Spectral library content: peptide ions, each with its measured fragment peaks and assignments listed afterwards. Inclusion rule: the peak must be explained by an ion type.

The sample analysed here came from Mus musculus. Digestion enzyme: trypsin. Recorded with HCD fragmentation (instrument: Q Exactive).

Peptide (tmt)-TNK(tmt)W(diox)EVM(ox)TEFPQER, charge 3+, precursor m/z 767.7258
(112.087, 83) immonium R-NH3,
(120.081, 155) immonium F,
(158.093, 146) y(1)-NH3+,
(175.119, 727) y(1)+,
(230.171, 999) intact tag,
(303.223, 86) a(1)+,
(304.162, 91) y(2)+,
(331.218, 142) b(1)+,
(355.162, 180) internal PQE,
(401.764, 87) b(3)++,
(445.261, 98) b(2)+,
(510.798, 200) b(4)++,
(512.248, 284) y(4)-NH3+,
(529.273, 349) y(4)+,
(575.320, 892) b(5)++,
(624.853, 397) b(6)++,
(659.314, 84) y(5)-NH3+,
(676.342, 646) y(5)+,
(746.392, 563) prec-CH4SO+++,
(746.726, 860) prec-CH4SO+++ 13C,
(805.384, 218) y(6)+,
(906.434, 204) y(7)+,
(989.470, 267) y(8)-CH4SO+,
(1088.533, 153) y(9)-CH4SO+,
(1089.536, 156) y(9)-CH4SO+ 13C
P(correct): 90%

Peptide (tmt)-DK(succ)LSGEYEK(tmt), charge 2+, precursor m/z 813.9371
(136.076, 18) immonium Y,
(230.170, 999) intact tag,
(345.197, 16) b(1)+,
(376.276, 458) y(1)+,
(505.317, 70) y(2)+,
(573.309, 120) b(2)+,
(658.396, 53) a(3)+,
(668.380, 105) y(3)+,
(686.390, 66) b(3)+,
(773.422, 30) b(4)+,
(854.443, 49) y(5)+,
(931.490, 33) a(6)+,
(941.476, 104) y(6)+,
(959.491, 78) b(6)+,
(1054.564, 41) y(7)+,
(1122.552, 32) b(7)+,
(1223.604, 16) a(8)+,
(1251.592, 16) b(8)+
P(correct): 90%

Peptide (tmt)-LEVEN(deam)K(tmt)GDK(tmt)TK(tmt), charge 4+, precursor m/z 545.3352
(230.171, 999) intact tag,
(315.260, 86) a(1)+,
(343.255, 165) b(1)+,
(376.276, 154) y(1)+,
(417.795, 269) y(3)++,
(455.302, 248) y(6)+++,
(459.313, 21) y(2)-H2O+,
(472.298, 194) b(2)+,
(477.325, 77) y(2)+,
(493.644, 36) y(7)+++,
(503.820, 50) y(5)++,
(530.315, 53) internal N(deam)K(tmt)G,
(571.366, 53) b(3)+,
(612.694, 59) y(10)+++,
(672.876, 105) b(8)++,
(700.408, 63) b(4)+,
(815.435, 196) b(5)+
P(correct): 99%

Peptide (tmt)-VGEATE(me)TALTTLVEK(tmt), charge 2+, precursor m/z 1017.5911
(230.170, 999) intact tag,
(301.244, 213) a(1)+,
(329.238, 229) b(1)+,
(376.276, 446) y(1)+,
(386.260, 117) b(2)+,
(487.308, 175) a(3)+,
(505.318, 280) y(2)+,
(515.303, 379) b(3)+,
(558.346, 42) a(4)+,
(586.340, 182) b(4)+,
(604.387, 179) y(3)+,
(659.392, 54) a(5)+,
(669.376, 46) b(5)-H2O+,
(687.387, 152) b(5)+,
(717.471, 83) y(4)+,
(802.450, 36) a(6)+,
(812.434, 31) b(6)-H2O+,
(818.518, 80) y(5)+,
(830.445, 120) b(6)+,
(903.494, 24) a(7)+,
(913.483, 55) b(7)-H2O+,
(919.566, 118) y(6)+,
(931.494, 123) b(7)+,
(984.520, 68) b(8)-H2O+,
(1002.530, 155) b(8)+,
(1008.587, 34) prec-H2O++,
(1009.087, 48) prec-H2O++ 13C,
(1032.649, 61) y(7)+,
(1103.687, 45) y(8)+,
(1115.615, 78) b(9)+,
(1198.655, 21) b(10)-H2O+,
(1204.737, 41) y(9)+,
(1216.662, 29) b(10)+,
(1299.700, 32) b(11)-H2O+,
(1347.800, 17) y(10)+,
(1348.795, 17) y(10)+ 13C,
(1412.785, 27) b(12)-H2O+,
(1448.844, 23) y(11)+,
(1529.865, 17) b(13)+,
(1705.942, 19) y(14)+
P(correct): 90%

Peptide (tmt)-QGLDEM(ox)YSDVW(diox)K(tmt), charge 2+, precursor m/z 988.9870
(136.076, 38) immonium Y,
(230.170, 999) intact tag,
(330.234, 167) a(1)+,
(358.229, 264) b(1)+,
(376.276, 321) y(1)+,
(387.256, 18) a(2)+,
(415.250, 166) b(2)+,
(500.339, 100) a(3)+,
(528.334, 86) b(3)+,
(577.319, 216) y(2)-NH3+,
(594.345, 101) y(2)+,
(615.364, 22) a(4)+,
(643.361, 415) b(4)+,
(693.413, 214) y(3)+,
(744.409, 57) a(5)+,
(772.404, 105) b(5)+,
(808.440, 49) y(4)+,
(855.440, 49) b(6)-CH4SO+,
(895.472, 55) y(5)+,
(1058.536, 43) y(6)+,
(1141.572, 34) y(7)-CH4SO+,
(1142.582, 38) y(7)-CH4SO+ 13C,
(1220.566, 81) b(9)-CH4SO+,
(1385.638, 19) y(9)-CH4SO+,
(1555.750, 25) y(11)-CH4SO+,
(1556.747, 29) y(11)-CH4SO+ 13C
P(correct): 90%